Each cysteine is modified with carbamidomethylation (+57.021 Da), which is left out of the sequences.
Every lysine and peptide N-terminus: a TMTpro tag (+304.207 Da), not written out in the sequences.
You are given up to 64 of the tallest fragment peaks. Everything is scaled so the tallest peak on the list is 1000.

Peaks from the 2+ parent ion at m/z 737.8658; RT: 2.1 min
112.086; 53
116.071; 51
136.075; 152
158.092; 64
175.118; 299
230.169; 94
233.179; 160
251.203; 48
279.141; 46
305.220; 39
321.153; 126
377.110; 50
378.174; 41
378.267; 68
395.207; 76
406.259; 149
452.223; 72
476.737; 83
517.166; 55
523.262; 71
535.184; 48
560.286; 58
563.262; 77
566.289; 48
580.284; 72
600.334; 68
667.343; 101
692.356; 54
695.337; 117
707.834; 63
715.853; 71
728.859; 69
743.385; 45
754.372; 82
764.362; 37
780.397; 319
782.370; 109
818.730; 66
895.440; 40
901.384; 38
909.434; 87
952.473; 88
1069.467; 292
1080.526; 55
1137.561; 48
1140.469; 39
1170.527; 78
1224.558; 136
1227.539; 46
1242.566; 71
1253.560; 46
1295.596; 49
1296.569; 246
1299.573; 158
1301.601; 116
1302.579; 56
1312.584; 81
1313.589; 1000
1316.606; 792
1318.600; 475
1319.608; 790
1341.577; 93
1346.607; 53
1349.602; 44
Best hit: TCESLGAGGYR - confident, 99%
Elemental formula: C55[13C]7H100N16[15N]2O21S
Error: -2.5 ppm
Share of listed intensity explained: 34%
Protein match: Basement membrane-specific heparan sulfate proteoglycan core protein (HSPG2, P98160)
Location: 1627-1637
Precursor neutral mass: 1473.717 Da
Order not shown by the fragments: none
Labelled peaks: Imm-R-NH3 = 112.086, Imm-Y = 136.075, y1-NH3 = 158.092, y1 = 175.118, y2-NH3 = 321.153, internal CES = 377.110, y3-NH3 = 378.174, a1 = 378.267, y3 = 395.207, b1 = 406.259, y4 = 452.223, y5 = 523.262, y6-NH3 = 563.262, b2 = 566.289, y6 = 580.284, a3 = 667.343, b3 = 695.337, precursor-H2O²⁺ = 728.859, a4 = 754.372, b4-H2O = 764.362, y8 = 780.397, b4 = 782.370, b5 = 895.440, y9 = 909.434, b6 = 952.473, y10 = 1069.467, b8 = 1080.526, b9 = 1137.561

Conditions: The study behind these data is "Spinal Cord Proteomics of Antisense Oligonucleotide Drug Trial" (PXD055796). The sample was taken from Homo sapiens. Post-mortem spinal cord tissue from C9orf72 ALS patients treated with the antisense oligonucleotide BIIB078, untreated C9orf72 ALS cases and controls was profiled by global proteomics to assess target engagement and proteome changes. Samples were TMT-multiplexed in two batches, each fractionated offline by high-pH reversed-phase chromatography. Sample conditions: run type: fraction series; material: spinal cord tissue; extract: high-pH reversed-phase peptide fraction; fraction: 55. Proteolysis was carried out with trypsin. Note that the data were acquired on Orbitrap Astral with HCD fragmentation.